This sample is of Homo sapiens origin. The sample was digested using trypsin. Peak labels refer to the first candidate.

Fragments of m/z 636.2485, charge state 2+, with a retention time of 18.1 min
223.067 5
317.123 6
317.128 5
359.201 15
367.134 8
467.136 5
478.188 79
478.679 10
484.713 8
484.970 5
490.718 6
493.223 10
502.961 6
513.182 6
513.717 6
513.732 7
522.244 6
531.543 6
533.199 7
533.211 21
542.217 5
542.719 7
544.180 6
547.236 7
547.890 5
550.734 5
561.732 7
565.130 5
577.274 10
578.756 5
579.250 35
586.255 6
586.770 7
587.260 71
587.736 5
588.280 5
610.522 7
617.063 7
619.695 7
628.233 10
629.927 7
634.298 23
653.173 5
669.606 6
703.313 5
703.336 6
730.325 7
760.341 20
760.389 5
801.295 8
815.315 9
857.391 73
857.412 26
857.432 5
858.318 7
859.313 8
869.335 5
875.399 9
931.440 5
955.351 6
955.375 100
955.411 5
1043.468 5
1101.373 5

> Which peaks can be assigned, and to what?
359.201	y3
577.274	y5
634.298	y6
801.295	y7
858.318	y8
955.375	y9
478.188	y9^2+
542.217	y10^2+
317.128	b3
703.313	y7-H3PO4
760.341	y8-H3PO4
857.391	y9-H3PO4
493.223	y10-H3PO4^2+
533.211	y10-H2O^2+
815.315	b9-H3PO4
587.260	p-H3PO4^2+

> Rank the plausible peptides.
MGQPGS(ph)GSMPSR 0.99

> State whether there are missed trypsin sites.
None present.

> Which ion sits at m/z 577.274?
m/z 577.274 is y5: the last 5 residues (SMPSR), charge 1+.

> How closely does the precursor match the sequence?
Calculated m/z: 636.2491; error: -0.9 ppm.

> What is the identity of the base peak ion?
mz=955.375; ion=y9; description=the last 9 residues (PGSGSMPSR), charge 1+